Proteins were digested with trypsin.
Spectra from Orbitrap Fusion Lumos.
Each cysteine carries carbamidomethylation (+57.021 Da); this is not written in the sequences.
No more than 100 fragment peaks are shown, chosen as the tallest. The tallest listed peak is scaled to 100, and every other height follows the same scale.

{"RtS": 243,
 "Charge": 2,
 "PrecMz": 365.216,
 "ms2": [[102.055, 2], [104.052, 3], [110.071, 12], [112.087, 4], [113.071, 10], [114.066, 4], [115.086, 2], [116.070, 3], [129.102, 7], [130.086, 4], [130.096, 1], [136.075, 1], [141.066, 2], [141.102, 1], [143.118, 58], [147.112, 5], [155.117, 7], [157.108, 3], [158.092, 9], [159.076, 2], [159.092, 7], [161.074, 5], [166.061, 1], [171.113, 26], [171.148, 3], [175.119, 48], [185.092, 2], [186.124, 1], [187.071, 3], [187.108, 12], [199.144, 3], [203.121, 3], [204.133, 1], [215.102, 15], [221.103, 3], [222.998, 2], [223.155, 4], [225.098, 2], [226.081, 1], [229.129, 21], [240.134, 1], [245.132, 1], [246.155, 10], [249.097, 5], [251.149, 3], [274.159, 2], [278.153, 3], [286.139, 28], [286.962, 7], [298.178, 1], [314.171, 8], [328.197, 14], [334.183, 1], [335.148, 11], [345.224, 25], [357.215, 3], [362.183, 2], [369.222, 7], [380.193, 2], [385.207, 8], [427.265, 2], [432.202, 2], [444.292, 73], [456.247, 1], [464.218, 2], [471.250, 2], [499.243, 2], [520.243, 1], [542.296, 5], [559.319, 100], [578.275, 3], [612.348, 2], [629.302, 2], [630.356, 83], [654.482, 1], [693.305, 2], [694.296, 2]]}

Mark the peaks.
y5 559.319
y6 630.356
y4 444.292
a2 143.118
y1 175.119
b3 286.139
b2 171.113
y3 345.224
y2-NH3 229.129
int. DV 215.102
y3-NH3 328.197
int. DV-CO 187.108
y2 246.155
y1-NH3 158.092
int. DVV 314.171
b4 385.207
y5-NH3 542.296
R-NH3 immonium 112.087
int. AD 187.071
int. VV-CO 171.148
int. VV 199.144
a4 357.215
y1-H2O 157.108
int. AD-CO 159.076
y4-NH3 427.265
y6-H2O 612.348

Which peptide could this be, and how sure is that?
VADVVAR 99%

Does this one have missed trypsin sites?
None present.

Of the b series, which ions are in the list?
b2, b3 and b4.

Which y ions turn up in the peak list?
y1, y2, y3, y4, y5 and y6.

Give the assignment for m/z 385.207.
The ion b4 accounts for m/z 385.207: the first 4 residues (VADV), charge 1+.